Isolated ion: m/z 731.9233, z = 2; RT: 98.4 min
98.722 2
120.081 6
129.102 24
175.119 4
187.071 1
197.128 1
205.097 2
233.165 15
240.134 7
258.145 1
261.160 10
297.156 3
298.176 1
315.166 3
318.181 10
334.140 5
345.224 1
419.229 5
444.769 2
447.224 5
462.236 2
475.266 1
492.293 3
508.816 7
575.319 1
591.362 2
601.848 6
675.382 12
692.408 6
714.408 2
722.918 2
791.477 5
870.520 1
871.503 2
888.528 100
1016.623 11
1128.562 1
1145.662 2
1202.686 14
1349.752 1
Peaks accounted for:
imm F	120.081
y1	175.119
internal-GE	187.071
internal-PV	197.128
internal-FG	205.097
a2	233.165
internal-EK-H2O	240.134
internal-EK	258.145
b2	261.160
internal-GEK-H2O	297.156
internal-PVT	298.176
internal-GEK	315.166
b3	318.181
internal-FGE	334.140
y3	345.224
a4	419.229
y8^2+	444.769
b4	447.224
internal-FGEK	462.236
y4-NH3	475.266
y4	492.293
y9^2+	508.816
b5	575.319
y5	591.362
y11^2+	601.848
y12^2+	675.382
y6	692.408
p-H2O^2+	722.918
y7	791.477
y8-H2O	870.520
y8-NH3	871.503
y8	888.528
y9	1016.623
y10	1145.662
y11	1202.686
y12	1349.752
Ranking:
#1 LFGEKPVTVFGIR (0.99)
Modifications: none | Chemical formula: C70H111N17O17 | Monoisotopic mass: 1461.8344 Da | Error: -1.6 ppm | Intensity explained: 90% | Cleavages seen: 11 of 12

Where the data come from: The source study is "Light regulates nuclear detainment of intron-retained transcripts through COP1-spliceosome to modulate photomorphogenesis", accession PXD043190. Sampled organism(s): Arabidopsis thaliana. Cleaved with trypsin. The peptide ions were fragmented by HCD; the mass spectrometer was Orbitrap Fusion.